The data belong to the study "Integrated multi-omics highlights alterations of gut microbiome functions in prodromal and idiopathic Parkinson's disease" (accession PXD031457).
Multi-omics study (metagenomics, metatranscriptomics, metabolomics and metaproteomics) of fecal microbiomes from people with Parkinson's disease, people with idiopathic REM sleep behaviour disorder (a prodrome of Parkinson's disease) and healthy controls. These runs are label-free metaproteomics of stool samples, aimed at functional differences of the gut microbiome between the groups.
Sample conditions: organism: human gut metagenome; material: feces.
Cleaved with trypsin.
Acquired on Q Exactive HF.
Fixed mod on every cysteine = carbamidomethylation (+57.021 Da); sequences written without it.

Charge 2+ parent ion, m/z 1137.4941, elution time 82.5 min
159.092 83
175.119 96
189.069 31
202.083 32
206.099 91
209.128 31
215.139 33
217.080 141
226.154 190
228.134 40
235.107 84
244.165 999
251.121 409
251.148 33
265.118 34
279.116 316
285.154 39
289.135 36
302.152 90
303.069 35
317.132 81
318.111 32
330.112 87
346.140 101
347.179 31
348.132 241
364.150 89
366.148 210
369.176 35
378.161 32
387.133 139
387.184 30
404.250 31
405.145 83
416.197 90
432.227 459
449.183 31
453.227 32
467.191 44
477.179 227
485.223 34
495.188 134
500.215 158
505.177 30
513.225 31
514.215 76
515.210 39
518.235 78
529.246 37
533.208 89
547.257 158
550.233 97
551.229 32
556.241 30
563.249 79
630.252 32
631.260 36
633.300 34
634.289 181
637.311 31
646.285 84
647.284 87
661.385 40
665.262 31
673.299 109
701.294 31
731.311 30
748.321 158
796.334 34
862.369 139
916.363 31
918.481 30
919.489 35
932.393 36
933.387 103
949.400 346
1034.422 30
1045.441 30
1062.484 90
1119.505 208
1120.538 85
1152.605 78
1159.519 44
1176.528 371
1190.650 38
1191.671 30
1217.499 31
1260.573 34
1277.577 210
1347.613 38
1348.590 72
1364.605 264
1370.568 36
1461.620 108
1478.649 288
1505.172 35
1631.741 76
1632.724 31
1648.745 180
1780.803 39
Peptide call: MFSEMGLNSTGGLSNNSN(+0.98)GMPK
Estimated probability: 99%
Next best: nothing close
Precursor mass error: -1.1 ppm
Explained intensity: 66%
Cleavages seen: 17 of 21
Stretches of unproven order: M1-F2, G6-L7, G19-M20, P21-K22
Peak assignments: 244.165: y(2); 432.227: y(4); 547.257: y(5); 634.289: y(6); 748.321: y(7); 862.369: y(8); 949.400: y(9); 1062.484: y(10); 1119.505: y(11); 1176.528: y(12); 1277.577: y(13); 1364.605: y(14); 1478.649: y(15); 1648.745: y(17); 279.116: b(2); 366.148: b(3); 495.188: b(4); 796.334: b(7); 226.154: y(2)-H2O; 1461.620: y(15)-NH3; 1631.741: y(17)-NH3; 477.179: b(4)-H2O; 251.121: a(2); 467.191: a(4); 189.069: int MG; 202.083: int NS; 217.080: int SE; 228.134: int LN; 235.107: int FS; 285.154: int GLN; 302.152: int MGL; 318.111: int EMG; 346.140: int FSE-H2O; 364.150: int FSE; 405.145: int SEMG; 416.197: int MGLN